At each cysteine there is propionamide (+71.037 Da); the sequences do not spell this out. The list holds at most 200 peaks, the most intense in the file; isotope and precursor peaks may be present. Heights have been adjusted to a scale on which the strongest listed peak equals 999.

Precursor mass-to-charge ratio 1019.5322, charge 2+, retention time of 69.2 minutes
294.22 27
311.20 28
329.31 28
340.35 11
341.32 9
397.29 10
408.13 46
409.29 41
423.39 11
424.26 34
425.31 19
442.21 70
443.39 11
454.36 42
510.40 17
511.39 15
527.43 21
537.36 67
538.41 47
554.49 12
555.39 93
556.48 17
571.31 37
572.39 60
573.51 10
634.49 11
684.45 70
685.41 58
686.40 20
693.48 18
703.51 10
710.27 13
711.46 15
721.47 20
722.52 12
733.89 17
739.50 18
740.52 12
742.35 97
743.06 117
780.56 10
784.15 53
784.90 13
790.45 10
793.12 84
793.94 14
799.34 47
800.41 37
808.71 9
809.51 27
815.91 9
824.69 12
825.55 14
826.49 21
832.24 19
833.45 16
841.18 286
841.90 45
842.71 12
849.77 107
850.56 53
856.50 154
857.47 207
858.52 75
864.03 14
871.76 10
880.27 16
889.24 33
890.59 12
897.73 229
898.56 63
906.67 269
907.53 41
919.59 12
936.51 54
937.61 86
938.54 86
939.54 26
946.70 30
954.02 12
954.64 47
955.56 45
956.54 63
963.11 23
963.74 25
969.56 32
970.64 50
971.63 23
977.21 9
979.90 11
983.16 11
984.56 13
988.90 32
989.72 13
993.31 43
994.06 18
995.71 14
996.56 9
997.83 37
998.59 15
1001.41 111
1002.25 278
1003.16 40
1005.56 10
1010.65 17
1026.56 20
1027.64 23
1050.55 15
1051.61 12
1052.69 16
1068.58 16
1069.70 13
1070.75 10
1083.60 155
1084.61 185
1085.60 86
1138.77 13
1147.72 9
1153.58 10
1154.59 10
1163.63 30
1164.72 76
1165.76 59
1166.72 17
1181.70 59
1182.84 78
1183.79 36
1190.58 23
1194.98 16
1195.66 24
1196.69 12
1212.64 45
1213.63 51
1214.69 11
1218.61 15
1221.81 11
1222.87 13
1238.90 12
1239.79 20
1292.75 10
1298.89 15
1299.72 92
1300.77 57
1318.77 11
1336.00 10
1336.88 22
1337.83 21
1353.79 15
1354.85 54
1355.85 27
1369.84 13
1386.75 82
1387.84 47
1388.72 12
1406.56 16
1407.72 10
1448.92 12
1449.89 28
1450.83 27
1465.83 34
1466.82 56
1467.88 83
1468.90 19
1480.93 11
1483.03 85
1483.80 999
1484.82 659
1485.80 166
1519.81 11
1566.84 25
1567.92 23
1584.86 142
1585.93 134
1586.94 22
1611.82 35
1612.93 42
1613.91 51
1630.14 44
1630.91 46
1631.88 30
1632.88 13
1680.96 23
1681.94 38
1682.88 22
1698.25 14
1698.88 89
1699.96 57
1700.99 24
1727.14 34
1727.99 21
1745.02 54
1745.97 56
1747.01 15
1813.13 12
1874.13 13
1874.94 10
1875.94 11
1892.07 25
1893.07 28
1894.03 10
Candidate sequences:
- ILINTPSSQGGIGDLYN[Deamidated]FK (less likely)
- ILINTPSSQ[Deamidated]GGIGDLYNFK (less likely)
The fragments leave the site open.
Neutral mass: 2037.050 Da
Fragment matches (top candidate):
294.22 y2
409.29 y3
572.39 y4
800.41 y6
857.47 y7
970.64 y8
1027.64 y9
1084.61 y10
1212.64 y11
1299.72 y12
1386.75 y13
1483.80 y14
742.35 y14++
1584.86 y15
793.12 y15++
1698.88 y16
906.67 y17++
963.11 y18++
454.36 b4
555.39 b5
826.49 b8
954.64 b9
1181.70 b12
1466.82 b15
1745.02 b17
1892.07 b18
1195.66 y11-NH3
1465.83 y14-H2O
1566.84 y15-H2O
1681.94 y16-NH3
841.18 y16-H2O++
897.73 y17-H2O++
537.36 b5-H2O
809.51 b8-NH3
936.51 b9-H2O
937.61 b9-NH3
1163.63 b12-H2O
1164.72 b12-NH3
1449.89 b15-NH3
1611.82 b16-H2O
1612.93 b16-NH3
527.43 a5
556.48 b5 13C
573.51 y4 13C
858.52 y7 13C
971.63 y8 13C
1085.60 y10 13C
1165.76 b12-NH3 13C
1196.69 y11-NH3 13C
1300.77 y12 13C
1387.84 y13 13C
1450.83 b15-NH3 13C
1484.82 y14 13C
1567.92 y15-H2O 13C
1585.93 y15 13C
1613.91 b16-NH3 13C
1682.88 y16-NH3 13C
1699.96 y16 13C
1745.97 b17 13C
1893.07 b18 13C

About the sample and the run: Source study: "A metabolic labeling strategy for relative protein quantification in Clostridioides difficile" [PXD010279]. The analysed material came from Clostridioides difficile 630. Recorded for this sample: strain: 630Δerm; material: cells; extract: cytosolic protein fraction; medium: brain heart infusion (BHI) complex medium; time: late exponential phase; internal standard: 15N-labelled cells grown on 15N-CDCM. Proteolysis: trypsin. The fragmentation method was CID, and the measurements were made on LTQ Orbitrap Velos. Low-resolution MS/MS; allow 0.5 m/z on fragment masses.